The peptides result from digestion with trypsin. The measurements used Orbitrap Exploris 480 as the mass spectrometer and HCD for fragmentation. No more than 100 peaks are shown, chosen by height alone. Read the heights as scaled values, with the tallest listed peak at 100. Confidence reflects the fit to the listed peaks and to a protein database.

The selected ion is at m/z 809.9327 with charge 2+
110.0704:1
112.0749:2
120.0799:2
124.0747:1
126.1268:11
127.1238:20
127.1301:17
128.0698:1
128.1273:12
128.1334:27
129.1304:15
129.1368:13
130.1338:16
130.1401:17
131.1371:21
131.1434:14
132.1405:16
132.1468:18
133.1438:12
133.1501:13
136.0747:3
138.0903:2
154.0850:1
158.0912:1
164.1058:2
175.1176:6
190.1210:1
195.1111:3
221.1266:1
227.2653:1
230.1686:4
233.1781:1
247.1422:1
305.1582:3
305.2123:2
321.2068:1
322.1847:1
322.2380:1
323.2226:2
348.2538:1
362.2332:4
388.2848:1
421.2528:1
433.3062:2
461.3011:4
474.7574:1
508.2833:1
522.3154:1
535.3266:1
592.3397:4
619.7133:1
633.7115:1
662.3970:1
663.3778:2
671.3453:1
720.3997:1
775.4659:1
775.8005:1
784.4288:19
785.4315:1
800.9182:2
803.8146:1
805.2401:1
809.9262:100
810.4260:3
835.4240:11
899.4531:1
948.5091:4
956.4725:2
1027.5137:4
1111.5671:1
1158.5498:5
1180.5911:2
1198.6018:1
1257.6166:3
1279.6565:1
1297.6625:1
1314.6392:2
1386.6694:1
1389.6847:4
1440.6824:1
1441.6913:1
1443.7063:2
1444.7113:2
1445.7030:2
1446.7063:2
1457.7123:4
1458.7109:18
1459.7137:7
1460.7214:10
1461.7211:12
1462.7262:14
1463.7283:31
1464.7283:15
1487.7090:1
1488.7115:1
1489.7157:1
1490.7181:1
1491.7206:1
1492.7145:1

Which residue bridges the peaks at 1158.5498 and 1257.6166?
Gap: 99.0668 | Match: valine (V) | Residue mass: 99.0684

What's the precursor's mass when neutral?
The neutral mass is 1617.851 Da, from (m/z − 1.00728) × 2.

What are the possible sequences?
1) [TMTpro]-GVMAGDIYSVFR (99%)

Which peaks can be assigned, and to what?
175.1176 y1, 322.1847 y2, 421.2528 y3, 508.2833 y4, 671.3453 y5, 784.4288 y6, 899.4531 y7, 956.4725 y8, 1027.5137 y9, 1158.5498 y10, 1257.6166 y11, 362.2332 b1, 461.3011 b2, 592.3397 b3, 663.3778 b4, 720.3997 b5, 835.4240 b6, 948.5091 b7, 1111.5671 b8, 1198.6018 b9, 1297.6625 b10, 158.0912 y1-NH3, 305.1582 y2-NH3, 1180.5911 b9-H2O, 1279.6565 b10-H2O, 433.3062 a2, 800.9182 p-H2O^2, 809.9262 p^2, 120.0799 imm F, 136.0747 imm Y, 305.2123 intact tag, 126.1268 tag reporter, 127.1238 tag reporter, 127.1301 tag reporter, 128.1273 tag reporter, 128.1334 tag reporter, 129.1304 tag reporter, 129.1368 tag reporter, 130.1338 tag reporter, 130.1401 tag reporter, 131.1371 tag reporter, 131.1434 tag reporter, 132.1405 tag reporter, 132.1468 tag reporter, 133.1438 tag reporter, 133.1501 tag reporter, 785.4315 y6+i, 810.4260 p^2+i

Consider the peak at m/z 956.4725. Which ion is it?
m/z 956.4725 is due to y8, that is, the last 8 residues (GDIYSVFR), charge 1+.

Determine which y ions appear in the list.
y1, y2, y3, y4, y5, y6, y7, y8, y9, y10 and y11.

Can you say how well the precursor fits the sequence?
The theoretical value, m/z 809.9328, yields a relative error of -0.1 ppm.